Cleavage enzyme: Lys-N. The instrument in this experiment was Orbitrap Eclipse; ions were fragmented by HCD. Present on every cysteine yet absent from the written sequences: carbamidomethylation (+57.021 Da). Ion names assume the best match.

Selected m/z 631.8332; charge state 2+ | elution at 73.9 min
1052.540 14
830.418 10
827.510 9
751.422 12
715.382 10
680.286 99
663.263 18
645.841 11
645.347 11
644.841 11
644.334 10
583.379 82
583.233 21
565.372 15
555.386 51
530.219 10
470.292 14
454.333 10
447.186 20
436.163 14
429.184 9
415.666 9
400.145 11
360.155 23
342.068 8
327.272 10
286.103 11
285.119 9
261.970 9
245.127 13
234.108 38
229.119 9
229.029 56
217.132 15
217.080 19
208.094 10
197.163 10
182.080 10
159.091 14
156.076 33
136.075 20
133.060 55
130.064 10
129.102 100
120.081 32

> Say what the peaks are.
y6: 680.286
b5: 583.379
y1: 133.060
a5: 555.386
y2: 234.108
F immonium: 120.081
int(PFN[+0.9840]): 360.155
y5: 583.233
int(PFN[+0.9840]S): 447.186
y2-NH3: 217.080
y6-NH3: 663.263
int(PF-CO): 217.132
b5-H2O: 565.372
y4: 436.163
b4: 470.292
int(PF): 245.127
int(VE): 229.119

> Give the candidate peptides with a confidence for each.
1. KIVEIPFN[+0.9840]STN (confidence 95%)

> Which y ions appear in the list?
y1, y2, y4, y5 and y6.

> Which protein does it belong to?
Sodium/potassium-transporting ATPase subunit alpha-1 (ATP1A1, P05023), residues 476 to 486.